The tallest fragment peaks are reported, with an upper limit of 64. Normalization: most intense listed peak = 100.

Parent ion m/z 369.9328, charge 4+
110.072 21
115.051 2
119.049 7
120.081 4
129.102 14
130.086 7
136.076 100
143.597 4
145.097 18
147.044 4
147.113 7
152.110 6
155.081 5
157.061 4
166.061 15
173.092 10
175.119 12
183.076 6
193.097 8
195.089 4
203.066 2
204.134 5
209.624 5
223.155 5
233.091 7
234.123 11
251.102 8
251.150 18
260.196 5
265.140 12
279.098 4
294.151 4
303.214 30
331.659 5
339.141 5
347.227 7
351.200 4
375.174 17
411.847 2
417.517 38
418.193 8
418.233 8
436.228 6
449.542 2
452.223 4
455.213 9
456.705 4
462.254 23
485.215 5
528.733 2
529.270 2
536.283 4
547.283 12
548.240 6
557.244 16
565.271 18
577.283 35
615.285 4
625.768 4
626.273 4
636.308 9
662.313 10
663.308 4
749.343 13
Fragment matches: 175.12 -> y1, 303.21 -> y2, 152.11 -> y2(2+), 209.62 -> y3(2+), 547.28 -> y4, 662.31 -> y5, 331.66 -> y5(2+), 749.34 -> y6, 375.17 -> y6(2+), 456.71 -> y7(2+), 485.22 -> y8(2+), 528.73 -> y9(2+), 557.24 -> y10(2+), 625.77 -> y11(2+), 417.52 -> y11(3+), 455.21 -> y12(3+), 143.60 -> y2-NH3(2+), 529.27 -> y4-H2O, 265.14 -> y4-H2O(2+), 548.24 -> y10-H2O(2+), 195.09 -> HG internal, 203.07 -> SD internal, 223.16 -> IH-CO internal, 233.09 -> YS-H2O internal, 251.10 -> YS internal, 251.15 -> IH internal, 339.14 -> HGSG internal, 110.07 -> immonium H, 136.08 -> immonium Y, 626.27 -> y11(2+) isotope
Match: IIHGSGYSDEDKR 75%; alternatively IIHGSGYSDEDRK 15%
Precursor neutral mass: 1475.702 Da

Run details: Biological source: Homo sapiens. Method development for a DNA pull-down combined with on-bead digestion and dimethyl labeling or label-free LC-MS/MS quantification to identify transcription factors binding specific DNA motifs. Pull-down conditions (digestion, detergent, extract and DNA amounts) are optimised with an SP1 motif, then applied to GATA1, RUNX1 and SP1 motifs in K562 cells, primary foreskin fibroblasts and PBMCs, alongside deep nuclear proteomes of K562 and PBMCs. The sample: material: peripheral blood mononuclear cell nuclear extract; treatment: none (nuclear proteome); extract: nuclear extract, FASP digest; method: label-free, SAX fractionation; fraction: SAX pH 8. enzyme=trypsin. Acquired with HCD fragmentation.